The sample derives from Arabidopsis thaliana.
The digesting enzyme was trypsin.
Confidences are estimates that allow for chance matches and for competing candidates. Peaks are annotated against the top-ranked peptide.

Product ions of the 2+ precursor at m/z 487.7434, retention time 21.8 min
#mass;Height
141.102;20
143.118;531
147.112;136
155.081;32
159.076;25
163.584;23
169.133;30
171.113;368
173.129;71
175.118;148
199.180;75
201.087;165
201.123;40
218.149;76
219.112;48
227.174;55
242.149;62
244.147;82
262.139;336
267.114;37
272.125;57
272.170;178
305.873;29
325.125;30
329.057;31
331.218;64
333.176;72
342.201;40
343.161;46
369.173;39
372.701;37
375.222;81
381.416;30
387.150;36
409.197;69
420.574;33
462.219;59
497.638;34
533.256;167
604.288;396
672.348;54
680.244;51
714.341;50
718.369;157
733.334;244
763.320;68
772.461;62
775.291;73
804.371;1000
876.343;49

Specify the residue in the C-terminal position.
Lysine [K].

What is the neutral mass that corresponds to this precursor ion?
The m/z less the proton mass (1.00728), all multiplied by 2, is 973.472 Da.

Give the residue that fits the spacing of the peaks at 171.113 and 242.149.
Observed 71.036, residue mass 71.037, matched to alanine (A).

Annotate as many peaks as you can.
{"147.11": "y1 +K", "218.15": "y2 +A", "333.18": "y3 +D", "462.22": "y4 +E", "533.26": "y5 +A", "604.29": "y6 +A", "733.33": "y7 +E", "804.37": "y8 +A", "171.11": "b2 +AV", "242.15": "b3 +A", "201.12": "y2-NH3", "143.12": "a2", "201.09": "int(AE)", "272.13": "int(AEA)", "343.16": "int(AEAA)", "387.15": "int(AAED)"}

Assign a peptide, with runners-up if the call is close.
#1 AVAEAAEDAK	0.99

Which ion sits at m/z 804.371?
m/z 804.371 is due to y8, that is, the last 8 residues (AEAAEDAK), charge 1+.